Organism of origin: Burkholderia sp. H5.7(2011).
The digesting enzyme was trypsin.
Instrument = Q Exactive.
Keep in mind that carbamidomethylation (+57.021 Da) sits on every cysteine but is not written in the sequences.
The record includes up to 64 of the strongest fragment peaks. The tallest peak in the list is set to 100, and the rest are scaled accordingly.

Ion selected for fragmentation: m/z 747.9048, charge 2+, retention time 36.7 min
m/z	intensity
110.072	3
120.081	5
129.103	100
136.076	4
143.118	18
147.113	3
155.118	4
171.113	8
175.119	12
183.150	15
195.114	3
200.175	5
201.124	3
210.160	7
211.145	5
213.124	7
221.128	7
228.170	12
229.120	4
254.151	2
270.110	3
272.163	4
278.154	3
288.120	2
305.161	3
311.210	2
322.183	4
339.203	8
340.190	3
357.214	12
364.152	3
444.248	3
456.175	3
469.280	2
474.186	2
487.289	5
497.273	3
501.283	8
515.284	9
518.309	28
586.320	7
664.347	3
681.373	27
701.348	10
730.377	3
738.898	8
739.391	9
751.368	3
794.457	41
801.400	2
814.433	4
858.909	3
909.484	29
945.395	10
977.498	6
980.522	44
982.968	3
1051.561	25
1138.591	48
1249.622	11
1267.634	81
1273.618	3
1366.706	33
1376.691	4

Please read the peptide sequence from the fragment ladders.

Charge 2+ and m/z 747.9048 put the neutral mass of the precursor at 1493.795 Da.

The y-ion series, read from the C-terminus, with a start of 19.018 (water plus a proton):
y1 175.119: +156.101 = R
y ion 518.309: +343.190 = unidentified residues
y ion 681.373: +163.064 = Y
y ion 794.457: +113.084 = L/I
y ion 909.484: +115.027 = D
y ion 980.522: +71.038 = A
y ion 1051.561: +71.039 = A
y ion 1138.591: +87.030 = S
y ion 1267.634: +129.043 = E
y ion 1366.706: +99.072 = V
From: last y ion; to: whole peptide (MH+); difference: 128.10 = K

Start at 1.007 (a proton) and follow the b series from the N-terminus:
b2 228.170: +227.163 = a gap that could be K + V
b3 357.214: +129.044 = E
b4 444.248: +87.034 = S
b5 515.284: +71.036 = A
b6 586.320: +71.036 = A
b7 701.348: +115.028 = D
b8 814.433: +113.085 = L/I
b9 977.498: +163.065 = Y

The steps fix KVESAADLY[343.190 Da]R, where a mass stands for residues that they leave open. I and L are not distinguished.

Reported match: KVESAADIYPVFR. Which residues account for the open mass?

The gap of 343.190 is PVF, calculated 343.190.
Its calculated mass is 1493.788 Da, and the precursor gives 1493.795.

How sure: 99%
Explained peaks: {"y1 +R": 175.119, "y4 +PVF": 518.309, "y5 +Y": 681.373, "y6 +I": 794.457, "y7 +D": 909.484, "y8 +A": 980.522, "y9 +A": 1051.561, "y10 +S": 1138.591, "y11 +E": 1267.634, "y12 +V": 1366.706, "b2 +KV": 228.170, "b3 +E": 357.214, "b4 +S": 444.248, "b5 +A": 515.284, "b6 +A": 586.320, "b7 +D": 701.348, "b8 +I": 814.433, "b9 +Y": 977.498, "y2-NH3": 305.161, "y4-NH3": 501.283, "y5-NH3": 664.347, "y11-H2O": 1249.622, "b2-H2O": 210.160, "b2-NH3": 211.145, "b3-H2O": 339.203, "b3-NH3": 340.190, "b5-H2O": 497.273, "a2": 200.175, "a5": 487.289, "prec-H2O++": 738.898, "prec-NH3++": 739.391, "int. VE-CO": 201.124, "int. VE": 229.120, "int. ESA-H2O": 270.110, "int. ESA": 288.120, "immonium F": 120.081, "immonium Y": 136.076}